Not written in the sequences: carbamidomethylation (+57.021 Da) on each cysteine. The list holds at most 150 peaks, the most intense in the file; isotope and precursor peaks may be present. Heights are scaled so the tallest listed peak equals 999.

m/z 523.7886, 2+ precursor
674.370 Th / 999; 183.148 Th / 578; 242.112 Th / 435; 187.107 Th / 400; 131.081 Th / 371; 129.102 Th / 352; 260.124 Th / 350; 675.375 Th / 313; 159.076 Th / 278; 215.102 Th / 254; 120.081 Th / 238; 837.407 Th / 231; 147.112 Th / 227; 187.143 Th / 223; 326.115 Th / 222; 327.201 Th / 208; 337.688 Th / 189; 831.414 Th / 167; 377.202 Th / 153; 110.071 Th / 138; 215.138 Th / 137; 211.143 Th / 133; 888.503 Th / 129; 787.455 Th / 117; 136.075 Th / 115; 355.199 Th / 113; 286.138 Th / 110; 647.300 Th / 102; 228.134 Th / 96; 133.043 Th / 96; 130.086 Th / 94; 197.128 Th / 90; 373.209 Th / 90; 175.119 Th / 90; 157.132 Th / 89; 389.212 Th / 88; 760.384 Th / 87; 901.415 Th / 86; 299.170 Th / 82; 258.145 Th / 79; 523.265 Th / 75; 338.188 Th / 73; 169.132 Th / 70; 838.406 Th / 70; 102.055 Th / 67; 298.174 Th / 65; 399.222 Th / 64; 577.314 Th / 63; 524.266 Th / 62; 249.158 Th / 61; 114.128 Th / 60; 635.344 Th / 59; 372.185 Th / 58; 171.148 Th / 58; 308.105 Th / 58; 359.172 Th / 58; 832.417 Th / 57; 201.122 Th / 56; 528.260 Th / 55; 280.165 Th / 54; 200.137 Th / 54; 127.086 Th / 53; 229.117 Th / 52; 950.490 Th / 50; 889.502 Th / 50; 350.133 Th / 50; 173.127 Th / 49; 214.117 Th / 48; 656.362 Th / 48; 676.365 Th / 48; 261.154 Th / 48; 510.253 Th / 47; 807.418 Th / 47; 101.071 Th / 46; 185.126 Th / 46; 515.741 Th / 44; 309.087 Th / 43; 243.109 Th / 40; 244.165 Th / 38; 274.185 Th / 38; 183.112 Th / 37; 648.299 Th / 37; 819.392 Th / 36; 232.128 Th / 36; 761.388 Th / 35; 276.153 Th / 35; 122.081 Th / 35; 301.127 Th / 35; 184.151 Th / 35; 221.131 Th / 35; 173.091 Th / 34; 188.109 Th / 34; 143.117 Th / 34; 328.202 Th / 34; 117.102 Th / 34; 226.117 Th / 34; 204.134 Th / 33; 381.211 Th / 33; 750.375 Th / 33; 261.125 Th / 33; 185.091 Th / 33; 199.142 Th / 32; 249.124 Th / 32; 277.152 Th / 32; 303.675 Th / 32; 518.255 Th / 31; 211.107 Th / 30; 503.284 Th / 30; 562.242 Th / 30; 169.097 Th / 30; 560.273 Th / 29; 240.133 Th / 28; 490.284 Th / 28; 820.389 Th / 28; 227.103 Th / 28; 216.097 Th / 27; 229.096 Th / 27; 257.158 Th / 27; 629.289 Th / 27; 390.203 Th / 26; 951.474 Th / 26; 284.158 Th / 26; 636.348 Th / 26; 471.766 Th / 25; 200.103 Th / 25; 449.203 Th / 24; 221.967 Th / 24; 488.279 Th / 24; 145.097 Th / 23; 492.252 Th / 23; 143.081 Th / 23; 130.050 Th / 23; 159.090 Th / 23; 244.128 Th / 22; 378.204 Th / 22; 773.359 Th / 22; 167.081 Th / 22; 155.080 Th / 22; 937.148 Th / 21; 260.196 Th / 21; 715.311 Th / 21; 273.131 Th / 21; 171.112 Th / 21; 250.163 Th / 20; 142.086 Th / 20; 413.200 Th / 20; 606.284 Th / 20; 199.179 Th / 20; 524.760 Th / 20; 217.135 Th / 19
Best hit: SATLPSITEK
Est. probability: 99%
Modified residues: none | Elemental formula: C45H79N11O17 | Theoretical neutral mass: 1045.5655 Da | Share of listed intensity explained: 40% | Precursor neutral mass: 1045.563 Da
Peak assignments: Imm-E at 102.06, y1-H2O at 129.10, y1-NH3 at 130.09, a2 at 131.08, y1 at 147.11, b2 at 159.08, a3 at 232.13, b3-H2O at 242.11, y2-H2O at 258.15, b3 at 260.12, b3 iso1 at 261.13, y2 at 276.15, internal LPS-H2O at 280.17, internal LPS at 298.17, y6^2+ at 337.69, y6^2+ iso1 at 338.19, b4-H2O at 355.20, b4 at 373.21, y3 at 377.20, y3 iso1 at 378.20, internal TLPS at 399.22, y9-NH3^2+ at 471.77, y4 at 490.28, y5 at 577.31, y6-H2O at 656.36, y6 at 674.37, y6 iso1 at 675.38, y7 at 787.46, y8 at 888.50, y8 iso1 at 889.50

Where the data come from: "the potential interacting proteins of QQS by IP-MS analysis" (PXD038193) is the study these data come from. The biological material was derived from Arabidopsis thaliana. Anthers at flower stages 12-15 were collected; proteins were immunoprecipitated via the FLAG or GFP tag and analysed by LC-MS/MS on an LTQ instrument. Experimental condition: material: anthers; time: flower stage 12-15; genotype: wild type; extract: anti-FLAG immunoprecipitation. The enzyme used for digestion was trypsin. The fragmentation method was HCD, and the measurements were made on LTQ.